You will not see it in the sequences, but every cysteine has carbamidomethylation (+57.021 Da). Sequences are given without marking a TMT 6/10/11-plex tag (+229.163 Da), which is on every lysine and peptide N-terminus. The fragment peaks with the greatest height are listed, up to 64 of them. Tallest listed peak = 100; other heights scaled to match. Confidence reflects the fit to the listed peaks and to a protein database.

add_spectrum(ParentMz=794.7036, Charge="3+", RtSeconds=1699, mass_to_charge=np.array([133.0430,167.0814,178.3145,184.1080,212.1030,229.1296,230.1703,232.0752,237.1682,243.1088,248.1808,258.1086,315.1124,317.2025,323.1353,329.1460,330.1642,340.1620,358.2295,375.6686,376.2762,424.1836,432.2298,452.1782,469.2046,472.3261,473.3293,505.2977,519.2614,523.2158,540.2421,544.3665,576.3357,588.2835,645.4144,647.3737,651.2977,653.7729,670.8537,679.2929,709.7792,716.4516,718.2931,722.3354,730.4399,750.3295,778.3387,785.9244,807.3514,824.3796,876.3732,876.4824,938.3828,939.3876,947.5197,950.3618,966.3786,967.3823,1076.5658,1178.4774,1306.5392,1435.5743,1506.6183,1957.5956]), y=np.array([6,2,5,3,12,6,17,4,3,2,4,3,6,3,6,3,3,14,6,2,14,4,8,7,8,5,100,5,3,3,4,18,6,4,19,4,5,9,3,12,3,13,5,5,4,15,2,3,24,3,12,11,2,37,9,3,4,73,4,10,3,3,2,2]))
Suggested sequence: SDSCAGCPNQEACATAPK
Chance of being right: 0.99
Molecular formula: C89[13C]8H158N26[15N]2O35S3; Theoretical neutral mass: 2381.0816 Da; Share of listed intensity explained: 79%; Protein match: Cytosolic Fe-S cluster assembly factor NBP35 (NBP35, Q8H1Q2); Location: 25-42; Neutral mass: 2381.089 Da; Residues the ladder does not order: P8-N9
Fragment matches:
ion	m/z
Imm-C(cam)	133.0430
int. PN-CO	184.1080
int. PN	212.1030
whole tag	230.1703
int. CA	232.0752
y2 2+	237.1682
int. NQ	243.1088
int. QE	258.1086
int. GCP	315.1124
b1	317.2025
int. QEA	329.1460
int. PNQ	340.1620
y1	376.2762
b2	432.2298
int. PNQE	469.2046
y2	473.3293
b3	519.2614
int. PNQEA	540.2421
y3	544.3665
y4	645.4144
a4	651.2977
b4	679.2929
y5	716.4516
a5	722.3354
b5	750.3295
b6	807.3514
y6	876.4824
a7	939.3876
y7	947.5197
b7	967.3823
y8	1076.5658
b9	1178.4774
b10	1306.5392
b11	1435.5743
b12	1506.6183

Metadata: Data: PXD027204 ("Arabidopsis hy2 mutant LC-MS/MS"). Species of origin: Arabidopsis thaliana. Recorded for this sample: strain: Col-4; material: seedlings; genotype: wild type; medium: half-strength Murashige and Skoog, 1% sucrose, agar; fraction: 5. The proteins had been digested by trypsin. How were the spectra acquired? On Orbitrap Fusion Lumos, using HCD.